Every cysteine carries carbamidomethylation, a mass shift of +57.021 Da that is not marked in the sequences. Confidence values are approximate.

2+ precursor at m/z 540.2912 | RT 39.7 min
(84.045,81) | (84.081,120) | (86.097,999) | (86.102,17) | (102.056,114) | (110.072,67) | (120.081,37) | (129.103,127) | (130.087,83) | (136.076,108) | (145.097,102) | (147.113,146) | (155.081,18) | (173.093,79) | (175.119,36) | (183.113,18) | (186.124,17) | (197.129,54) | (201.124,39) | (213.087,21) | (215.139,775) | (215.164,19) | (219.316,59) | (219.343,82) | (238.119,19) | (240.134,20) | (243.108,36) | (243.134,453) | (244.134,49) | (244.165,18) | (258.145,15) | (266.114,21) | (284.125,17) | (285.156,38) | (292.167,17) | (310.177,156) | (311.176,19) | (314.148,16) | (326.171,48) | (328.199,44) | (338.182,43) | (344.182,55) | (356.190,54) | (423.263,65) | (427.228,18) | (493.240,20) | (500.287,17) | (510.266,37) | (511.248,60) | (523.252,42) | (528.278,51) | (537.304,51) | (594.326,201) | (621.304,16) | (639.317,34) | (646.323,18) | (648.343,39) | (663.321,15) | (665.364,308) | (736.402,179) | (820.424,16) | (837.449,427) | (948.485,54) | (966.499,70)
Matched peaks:
imm(E-H2O) 84.05
imm(K-NH3) 84.08
imm(L/I) 86.10
imm(E) 102.06
y(1)-H2O 129.10
y(1)-NH3 130.09
imm(Y) 136.08
internal TA-CO 145.10
y(1) 147.11
internal TA-H2O 155.08
internal TA 173.09
a(2) 215.14
internal AGN 243.11
b(2) 243.13
internal GNL 285.16
y(2)-H2O 292.17
y(2) 310.18
internal AAGN 314.15
b(3)-H2O 326.17
b(3) 344.18
y(3) 423.26
y(4) 537.30
y(5) 594.33
b(7)-H2O 639.32
y(6)-NH3 648.34
y(6) 665.36
y(7) 736.40
y(8)-NH3 820.42
y(8) 837.45
y(9)-H2O 948.49
y(9) 966.50
Best match: LETAAGNLYK
Posterior probability: 0.99
Chemical formula: C48H78N12O16
Monoisotopic mass: 1078.5659 Da
Matched intensity: 82%
Bond coverage: 9 of 9
Observed mass: 1078.568 Da
Residues the ladder does not order: none

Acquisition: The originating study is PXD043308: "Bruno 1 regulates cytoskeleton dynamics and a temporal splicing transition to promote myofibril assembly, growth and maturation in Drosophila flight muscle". Derived from Drosophila melanogaster. The digesting enzyme was trypsin. The fragmentation method was HCD, and the measurements were made on Q Exactive HF.